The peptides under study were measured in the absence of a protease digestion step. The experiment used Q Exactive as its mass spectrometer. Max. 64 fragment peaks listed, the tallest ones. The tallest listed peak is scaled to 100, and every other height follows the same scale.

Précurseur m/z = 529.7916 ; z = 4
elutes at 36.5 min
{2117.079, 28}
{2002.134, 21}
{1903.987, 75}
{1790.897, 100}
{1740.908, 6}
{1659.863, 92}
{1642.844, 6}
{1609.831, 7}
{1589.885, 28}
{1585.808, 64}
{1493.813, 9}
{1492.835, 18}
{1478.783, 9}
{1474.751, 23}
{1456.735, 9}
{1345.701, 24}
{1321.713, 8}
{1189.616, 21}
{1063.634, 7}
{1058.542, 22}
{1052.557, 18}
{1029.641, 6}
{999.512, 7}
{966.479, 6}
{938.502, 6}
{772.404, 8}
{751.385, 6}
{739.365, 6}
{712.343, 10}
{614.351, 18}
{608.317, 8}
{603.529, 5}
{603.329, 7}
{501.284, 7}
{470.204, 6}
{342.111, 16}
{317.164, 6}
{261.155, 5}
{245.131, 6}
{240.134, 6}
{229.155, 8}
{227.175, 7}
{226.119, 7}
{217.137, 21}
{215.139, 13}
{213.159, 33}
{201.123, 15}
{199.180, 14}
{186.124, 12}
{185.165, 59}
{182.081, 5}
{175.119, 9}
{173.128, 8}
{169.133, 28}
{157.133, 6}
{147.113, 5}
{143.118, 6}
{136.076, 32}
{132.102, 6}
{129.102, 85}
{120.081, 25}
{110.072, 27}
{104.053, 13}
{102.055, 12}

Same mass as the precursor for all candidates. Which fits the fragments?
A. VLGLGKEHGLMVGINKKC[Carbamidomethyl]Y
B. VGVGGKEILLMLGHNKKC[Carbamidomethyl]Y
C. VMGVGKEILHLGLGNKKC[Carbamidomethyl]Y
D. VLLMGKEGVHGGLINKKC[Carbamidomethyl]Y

VLLMGKEGVHGGLINKKC[Carbamidomethyl]Y, choice D.

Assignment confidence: firm, 99%
Fragment matches:
102.055: imm(E)
104.053: imm(M)
110.072: imm(H)
136.076: imm(Y)
182.081: y1
185.165: a2
186.124: int GK
199.180: int LL-CO
213.159: b2
217.137: int LM-CO
227.175: int LL
245.131: int LM
317.164: int MGK
342.111: y2
470.204: y3
712.343: y5
938.502: y7
1052.557: y9
1189.616: y10
1345.701: y12
1456.735: y13-H2O
1474.751: y13
1585.808: y14-NH3
1642.844: y15-NH3
1659.863: y15
1790.897: y16
1903.987: y17